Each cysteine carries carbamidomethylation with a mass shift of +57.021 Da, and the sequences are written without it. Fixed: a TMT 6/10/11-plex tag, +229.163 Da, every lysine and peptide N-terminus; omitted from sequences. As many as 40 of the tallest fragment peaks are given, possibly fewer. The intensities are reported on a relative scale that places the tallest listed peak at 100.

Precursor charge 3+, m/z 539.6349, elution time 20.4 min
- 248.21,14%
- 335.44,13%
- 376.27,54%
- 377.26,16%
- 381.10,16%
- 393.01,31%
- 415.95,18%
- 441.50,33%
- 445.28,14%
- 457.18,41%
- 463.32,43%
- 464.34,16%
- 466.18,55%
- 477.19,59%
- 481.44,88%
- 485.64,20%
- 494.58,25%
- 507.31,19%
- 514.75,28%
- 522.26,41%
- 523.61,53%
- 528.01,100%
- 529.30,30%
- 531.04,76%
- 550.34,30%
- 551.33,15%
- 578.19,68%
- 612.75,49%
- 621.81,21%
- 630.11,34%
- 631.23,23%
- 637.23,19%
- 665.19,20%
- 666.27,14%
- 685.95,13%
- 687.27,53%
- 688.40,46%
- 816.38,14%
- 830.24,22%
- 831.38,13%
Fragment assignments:
376.27	y1
377.26	y1 iso1
393.01	b6++
441.50	b7++
445.28	y2-H2O
463.32	y2
464.34	y2 iso1
466.18	y7++
477.19	b8++
494.58	y8++
529.30	b3
550.34	y3
578.19	b10++
630.11	y11++
687.27	b5
816.38	y6-NH3
Top hit: EGITGPPADSSK
Confidence in the match: 0.99
Theoretical neutral mass: 1615.8823 Da
Precursor mass error: +0.4 ppm
Bonds covered: 10 of 11
Protein: Calpastatin (CAST, P20810)
Residues: 213-224
Neutral mass: 1615.883 Da
Order not fixed by the main ion series: G2-I3

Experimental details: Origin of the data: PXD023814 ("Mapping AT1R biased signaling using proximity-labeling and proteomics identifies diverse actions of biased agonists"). The sample was sourced from Homo sapiens. Proteins were digested with trypsin. The spectra were recorded with CID fragmentation. Low-resolution MS/MS; allow 0.5 m/z on fragment masses.